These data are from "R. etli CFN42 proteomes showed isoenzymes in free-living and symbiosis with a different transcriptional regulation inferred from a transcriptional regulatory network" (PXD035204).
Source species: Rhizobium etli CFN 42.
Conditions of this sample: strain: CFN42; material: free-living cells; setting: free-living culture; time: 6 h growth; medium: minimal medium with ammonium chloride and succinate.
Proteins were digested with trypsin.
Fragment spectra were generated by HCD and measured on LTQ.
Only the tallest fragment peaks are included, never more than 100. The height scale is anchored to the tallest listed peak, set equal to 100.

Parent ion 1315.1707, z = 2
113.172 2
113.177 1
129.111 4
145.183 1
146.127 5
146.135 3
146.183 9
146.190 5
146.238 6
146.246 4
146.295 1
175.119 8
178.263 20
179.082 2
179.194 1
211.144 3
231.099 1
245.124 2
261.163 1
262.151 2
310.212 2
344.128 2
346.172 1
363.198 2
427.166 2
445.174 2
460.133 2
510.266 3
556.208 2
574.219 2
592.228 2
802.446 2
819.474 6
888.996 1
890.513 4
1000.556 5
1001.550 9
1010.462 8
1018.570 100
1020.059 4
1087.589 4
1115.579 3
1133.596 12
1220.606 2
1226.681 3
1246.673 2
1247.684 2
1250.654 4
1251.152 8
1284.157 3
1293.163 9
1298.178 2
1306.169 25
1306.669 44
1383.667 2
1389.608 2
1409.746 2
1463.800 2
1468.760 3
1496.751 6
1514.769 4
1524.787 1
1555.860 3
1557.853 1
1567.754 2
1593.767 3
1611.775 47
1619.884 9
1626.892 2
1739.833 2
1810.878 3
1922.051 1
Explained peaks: {"175.12": "y1", "211.14": "int. PL", "231.10": "b2", "245.12": "y2-17", "262.15": "y2", "310.21": "int. PLV", "344.13": "b3-18", "346.17": "y3-17", "363.20": "y3", "445.17": "b4-18", "510.27": "y4", "574.22": "b5-18", "592.23": "b5", "802.45": "y7-17", "819.47": "y7", "890.51": "y8", "1000.56": "y9-18", "1001.55": "y9-17", "1010.46": "b8", "1018.57": "y9", "1115.58": "y10-18", "1133.60": "y10", "1220.61": "b10", "1246.67": "y11", "1247.68": "y11 iso1", "1250.65": "y21(2+)", "1251.15": "y21(2+) iso1", "1306.17": "precursor-18(2+)", "1306.67": "precursor-17(2+)", "1383.67": "b11", "1409.75": "y12", "1468.76": "a12", "1496.75": "b12", "1593.77": "b13-18", "1611.78": "b13", "1619.88": "y14", "1739.83": "b14", "1810.88": "b15"}
Top candidate: ETMTEVYRPLYLN[Deamidated]QAPLVFTSR
Assignment confidence: 99%
Runners-up: none
Formula: C119H185N29O36S
Share of listed intensity explained: 75%
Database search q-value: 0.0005
Organism: Rhizobium etli
Measured neutral mass: 2628.327 Da